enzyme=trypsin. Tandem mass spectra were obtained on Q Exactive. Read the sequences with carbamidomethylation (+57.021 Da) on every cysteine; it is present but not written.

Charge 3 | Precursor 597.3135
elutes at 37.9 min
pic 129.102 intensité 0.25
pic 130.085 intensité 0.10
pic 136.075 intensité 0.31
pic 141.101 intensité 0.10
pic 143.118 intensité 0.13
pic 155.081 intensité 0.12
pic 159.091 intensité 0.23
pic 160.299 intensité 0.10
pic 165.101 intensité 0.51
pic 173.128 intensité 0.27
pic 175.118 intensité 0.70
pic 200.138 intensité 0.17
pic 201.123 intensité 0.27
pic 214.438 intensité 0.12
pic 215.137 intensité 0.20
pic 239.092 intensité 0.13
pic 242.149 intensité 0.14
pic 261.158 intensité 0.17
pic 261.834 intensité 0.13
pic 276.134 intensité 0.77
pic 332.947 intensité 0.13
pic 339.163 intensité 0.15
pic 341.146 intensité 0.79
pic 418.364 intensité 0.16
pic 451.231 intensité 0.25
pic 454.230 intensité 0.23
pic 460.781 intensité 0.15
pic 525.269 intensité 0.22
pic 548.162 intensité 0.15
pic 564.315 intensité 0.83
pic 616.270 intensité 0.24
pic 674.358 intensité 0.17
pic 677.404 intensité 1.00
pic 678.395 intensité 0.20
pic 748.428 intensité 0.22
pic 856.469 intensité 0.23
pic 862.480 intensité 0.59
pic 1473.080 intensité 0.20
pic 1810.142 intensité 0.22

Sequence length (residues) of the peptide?
A total of 15 residues.

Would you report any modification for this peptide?
No, none.

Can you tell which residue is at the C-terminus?
Arginine, i.e. R.

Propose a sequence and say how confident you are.
FQPENLAQNALIFER
Probability correct: 0.99

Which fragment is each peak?
175.118 y1 | 261.158 IF internal | 276.134 b2 | 341.146 PEN internal | 451.231 y3 | 454.230 PENL internal | 525.269 PENLA internal | 564.315 y4 | 616.270 b5 | 677.404 y5 | 748.428 y6 | 862.480 y7

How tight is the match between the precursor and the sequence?
m/z calculated: 597.3126. Resulting error: +1.6 ppm.

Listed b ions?
b2 and b5.

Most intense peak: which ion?
mz=677.404; ion=y5; description=the last 5 residues (LIFER), charge 1+